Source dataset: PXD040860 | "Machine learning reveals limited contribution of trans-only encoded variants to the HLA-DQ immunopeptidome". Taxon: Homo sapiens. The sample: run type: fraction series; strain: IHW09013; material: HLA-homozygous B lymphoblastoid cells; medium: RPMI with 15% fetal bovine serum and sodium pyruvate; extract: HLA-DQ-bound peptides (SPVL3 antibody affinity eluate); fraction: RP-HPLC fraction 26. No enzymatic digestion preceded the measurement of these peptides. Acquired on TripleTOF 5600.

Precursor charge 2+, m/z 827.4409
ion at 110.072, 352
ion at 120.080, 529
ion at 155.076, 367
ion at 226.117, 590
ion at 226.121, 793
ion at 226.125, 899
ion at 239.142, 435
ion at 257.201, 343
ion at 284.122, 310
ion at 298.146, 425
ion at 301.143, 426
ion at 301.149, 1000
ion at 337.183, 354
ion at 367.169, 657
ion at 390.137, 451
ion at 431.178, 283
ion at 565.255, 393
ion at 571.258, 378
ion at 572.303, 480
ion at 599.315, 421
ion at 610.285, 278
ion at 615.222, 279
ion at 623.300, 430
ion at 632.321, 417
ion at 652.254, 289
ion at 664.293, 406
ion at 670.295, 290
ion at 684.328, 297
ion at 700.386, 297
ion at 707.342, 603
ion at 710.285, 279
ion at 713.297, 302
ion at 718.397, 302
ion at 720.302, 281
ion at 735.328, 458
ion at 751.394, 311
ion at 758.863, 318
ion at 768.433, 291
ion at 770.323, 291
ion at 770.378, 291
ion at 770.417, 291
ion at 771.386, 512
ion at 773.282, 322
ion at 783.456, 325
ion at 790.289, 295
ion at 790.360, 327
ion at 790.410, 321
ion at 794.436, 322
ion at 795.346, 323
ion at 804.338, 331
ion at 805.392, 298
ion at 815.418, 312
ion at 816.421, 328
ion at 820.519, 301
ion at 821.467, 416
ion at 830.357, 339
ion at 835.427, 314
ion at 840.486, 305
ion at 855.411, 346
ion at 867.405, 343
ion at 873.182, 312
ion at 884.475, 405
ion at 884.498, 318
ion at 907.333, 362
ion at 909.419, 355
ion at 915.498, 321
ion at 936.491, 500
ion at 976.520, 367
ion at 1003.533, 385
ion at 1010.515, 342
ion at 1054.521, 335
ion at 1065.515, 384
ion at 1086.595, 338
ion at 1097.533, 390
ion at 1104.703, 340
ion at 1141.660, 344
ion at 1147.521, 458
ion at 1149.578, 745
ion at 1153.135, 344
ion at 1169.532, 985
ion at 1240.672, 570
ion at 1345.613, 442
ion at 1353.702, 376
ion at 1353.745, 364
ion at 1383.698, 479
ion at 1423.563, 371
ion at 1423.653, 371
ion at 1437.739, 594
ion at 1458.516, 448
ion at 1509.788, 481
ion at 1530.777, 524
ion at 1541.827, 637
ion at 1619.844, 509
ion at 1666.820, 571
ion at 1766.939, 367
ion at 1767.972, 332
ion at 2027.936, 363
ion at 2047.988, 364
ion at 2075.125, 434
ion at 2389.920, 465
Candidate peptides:
#1 TPLLM[Oxidation]QALPMGALPQG	90%
Theoretical neutral mass: 1652.8630 Da; Explained intensity: 11%; Bonds covered: 6 of 15; Neutral mass: 1652.867 Da
Peaks accounted for:
ion	m/z
y3	301.149
y8	770.378
b5	572.303
b6	700.386
b7	771.386
b8	884.498
b12	1240.672
b13	1353.745
y3-NH3	284.122
y11-NH3	1065.515